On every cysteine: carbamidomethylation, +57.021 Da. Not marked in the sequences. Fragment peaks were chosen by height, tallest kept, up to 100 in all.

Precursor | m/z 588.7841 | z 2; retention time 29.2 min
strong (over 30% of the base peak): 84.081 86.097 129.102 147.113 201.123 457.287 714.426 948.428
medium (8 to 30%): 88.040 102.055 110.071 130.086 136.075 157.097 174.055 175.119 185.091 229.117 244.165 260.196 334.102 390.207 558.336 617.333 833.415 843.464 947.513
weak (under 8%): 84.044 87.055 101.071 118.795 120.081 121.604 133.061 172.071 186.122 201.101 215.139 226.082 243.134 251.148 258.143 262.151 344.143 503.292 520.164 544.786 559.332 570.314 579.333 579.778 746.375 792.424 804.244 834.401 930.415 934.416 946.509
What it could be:
1. DLDSENIQSR - 90%
Mods: none; Formula: C46H77N15O21; Precursor error: +10.0 ppm; Intensity explained: 40%; Cleavages seen: 8 of 9; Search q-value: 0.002; From protein: Uncharacterized protein (A0A7M7QGB2); Position in protein: 77-86; Taxon: Nasonia vitripennis; Measured neutral mass: 1175.554 Da; Residues the ladder does not order: D1-L2
Peak assignments: 201.123 is a2; 86.097 is imm L/I; 948.428 is y8; 833.415 is y7; 229.117 is b2; 617.333 is y5; 175.119 is y1; 390.207 is y3; 88.040 is a1; 102.055 is imm E; 746.375 is y6; 262.151 is y2; 930.415 is y8-H2O; 344.143 is b3; 84.044 is imm E-H2O; 503.292 is y4; 101.071 is imm Q; 579.778 is precursor-H2O++; 87.055 is imm N

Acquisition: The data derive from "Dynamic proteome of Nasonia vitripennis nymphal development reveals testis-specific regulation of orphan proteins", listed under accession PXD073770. Material from Nasonia vitripennis was analysed. Proteins were proteolysed with trypsin. Source instrument: Q Exactive HF.